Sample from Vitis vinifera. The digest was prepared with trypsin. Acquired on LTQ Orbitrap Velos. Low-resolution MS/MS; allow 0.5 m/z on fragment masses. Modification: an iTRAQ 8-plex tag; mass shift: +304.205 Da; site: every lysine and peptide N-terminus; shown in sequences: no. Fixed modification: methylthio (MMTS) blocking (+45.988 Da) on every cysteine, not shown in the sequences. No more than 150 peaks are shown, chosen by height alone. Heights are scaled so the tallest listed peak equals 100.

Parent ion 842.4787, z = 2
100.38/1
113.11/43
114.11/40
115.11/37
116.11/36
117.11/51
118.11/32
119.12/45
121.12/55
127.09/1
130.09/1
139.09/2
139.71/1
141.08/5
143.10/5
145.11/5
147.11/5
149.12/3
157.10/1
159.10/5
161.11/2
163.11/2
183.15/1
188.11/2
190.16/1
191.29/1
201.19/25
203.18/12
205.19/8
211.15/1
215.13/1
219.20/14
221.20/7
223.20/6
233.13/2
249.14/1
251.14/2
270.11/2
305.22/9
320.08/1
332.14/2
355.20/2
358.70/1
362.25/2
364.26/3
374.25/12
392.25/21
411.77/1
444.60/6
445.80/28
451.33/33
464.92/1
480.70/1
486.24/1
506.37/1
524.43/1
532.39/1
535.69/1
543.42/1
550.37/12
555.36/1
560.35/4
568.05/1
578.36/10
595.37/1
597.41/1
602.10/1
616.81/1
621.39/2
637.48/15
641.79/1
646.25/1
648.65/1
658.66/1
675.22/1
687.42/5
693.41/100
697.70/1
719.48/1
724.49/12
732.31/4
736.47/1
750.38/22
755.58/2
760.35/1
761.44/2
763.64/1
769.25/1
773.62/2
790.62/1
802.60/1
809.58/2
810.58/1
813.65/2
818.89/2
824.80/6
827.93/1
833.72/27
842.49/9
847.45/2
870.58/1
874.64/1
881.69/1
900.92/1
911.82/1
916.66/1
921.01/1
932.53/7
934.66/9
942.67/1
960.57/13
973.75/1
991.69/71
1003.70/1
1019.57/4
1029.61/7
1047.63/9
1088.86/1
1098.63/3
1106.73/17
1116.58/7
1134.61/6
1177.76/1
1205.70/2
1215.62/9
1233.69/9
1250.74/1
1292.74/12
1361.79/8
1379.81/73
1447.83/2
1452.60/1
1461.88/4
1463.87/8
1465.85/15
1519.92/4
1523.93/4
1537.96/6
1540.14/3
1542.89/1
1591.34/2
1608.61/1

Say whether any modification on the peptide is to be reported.
No reportable modification.

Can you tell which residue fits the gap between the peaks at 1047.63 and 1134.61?
The gap is 86.98, which matches serine (S), residue mass 87.03.

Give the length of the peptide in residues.
Its length is 10 residues.

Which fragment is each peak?
451.33: y1 +K, 637.48: y3 +SV, 724.49: y4 +S, 934.66: y6 +PL, 991.69: y7 +G, 1106.73: y8 +D, 1292.74: y9 +W, 392.25: b1 +S, 578.36: b2 +W, 693.41: b3 +D, 750.38: b4 +G, 960.57: b6 +PL, 1047.63: b7 +S, 1134.61: b8 +S, 1233.69: b9 +V, 560.35: b2-18, 732.31: b4-18, 1029.61: b7-18, 1116.58: b8-18, 1215.62: b9-18, 364.26: a1, 932.53: a6, 1019.57: a7, 1205.70: a9, 550.37: a2 or y2, 833.72: precursor-18^2+, 159.10: imm. W

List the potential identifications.
1. SWDGPLSSVK [99%]

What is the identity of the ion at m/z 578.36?
m/z 578.36, ion b2, the first 2 residues (SW), charge 1+.